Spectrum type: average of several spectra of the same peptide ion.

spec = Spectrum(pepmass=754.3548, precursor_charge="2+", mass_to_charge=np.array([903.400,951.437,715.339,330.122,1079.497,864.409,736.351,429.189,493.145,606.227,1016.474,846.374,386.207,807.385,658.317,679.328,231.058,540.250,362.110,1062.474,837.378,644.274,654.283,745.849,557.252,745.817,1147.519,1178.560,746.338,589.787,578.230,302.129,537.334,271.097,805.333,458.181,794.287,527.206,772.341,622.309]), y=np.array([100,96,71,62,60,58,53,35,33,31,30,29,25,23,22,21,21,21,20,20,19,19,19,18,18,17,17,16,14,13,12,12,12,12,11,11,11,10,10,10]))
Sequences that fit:
#1 DDVVQSGAGGGEFAAK, 99%
Calculated monoisotopic mass: 1506.6951 Da; Explained intensity: 53%; Backbone bonds with an ion: 9 of 15; Protein: Aquaporin PIP2-2 (PIP2-2, Q9ATM8); Location: 4-19; Protein's organism: Zea mays; Order not fixed by the main ion series: G11-K16
Fragment ions:
* 231.058 = b2
* 302.129 = a3
* 330.122 = b3
* 429.189 = b4
* 540.250 = y12++
* 557.252 = b5
* 589.787 = y13++
* 622.309 = y6
* 644.274 = b6
* 679.328 = y7
* 736.351 = y8
* 745.817 = precursor-NH3++
* 772.341 = b8
* 807.385 = y9
* 864.409 = y10
* 951.437 = y11
* 1062.474 = y12-NH3
* 1079.497 = y12
* 1178.560 = y13

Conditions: This sample is of Zea mays origin. The spectra were recorded with CID fragmentation.